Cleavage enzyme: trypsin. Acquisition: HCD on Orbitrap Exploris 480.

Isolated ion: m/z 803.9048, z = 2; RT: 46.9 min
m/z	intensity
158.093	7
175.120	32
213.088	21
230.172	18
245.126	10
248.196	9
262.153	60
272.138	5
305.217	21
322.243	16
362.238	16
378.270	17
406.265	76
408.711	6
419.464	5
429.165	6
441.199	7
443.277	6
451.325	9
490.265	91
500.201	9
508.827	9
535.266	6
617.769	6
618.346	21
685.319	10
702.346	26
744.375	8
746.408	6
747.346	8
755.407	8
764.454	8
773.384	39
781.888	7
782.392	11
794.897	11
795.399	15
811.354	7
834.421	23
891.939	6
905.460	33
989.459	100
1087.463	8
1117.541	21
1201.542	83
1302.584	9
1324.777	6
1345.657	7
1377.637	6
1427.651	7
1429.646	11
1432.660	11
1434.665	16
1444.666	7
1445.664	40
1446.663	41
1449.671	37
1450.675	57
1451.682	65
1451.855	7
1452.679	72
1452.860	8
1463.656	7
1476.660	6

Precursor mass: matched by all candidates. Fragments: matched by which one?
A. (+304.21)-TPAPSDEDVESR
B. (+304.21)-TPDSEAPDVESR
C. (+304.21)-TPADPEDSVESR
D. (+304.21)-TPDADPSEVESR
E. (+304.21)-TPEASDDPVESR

B, sequence (+304.21)-TPDSEAPDVESR. Matched b and y ions stand at 8 for A, 13 for B, 8 for C, 10 for D and 10 for E.

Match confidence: very high
Peak labels: 989.46: y9+, 490.27: y4+, 1201.54: y11+, 406.27: b1+, 262.15: y2+, 773.38: y7+, 905.46: b6+, 175.12: y1+, 702.35: y6+, 834.42: b5+, 213.09: internal PD, 1117.54: b8+, 305.22: intact tag, 618.35: b3+, 378.27: a1+, 795.40: precursor-H2O++ isotope, 794.90: precursor-H2O++, 245.13: y2-NH3+, 685.32: y6-NH3+, 500.20: internal PDSEA, 1087.46: y10-NH3+, 441.20: internal PDVE, 1345.66: b10+, 158.09: y1-NH3+, 429.17: internal PDSE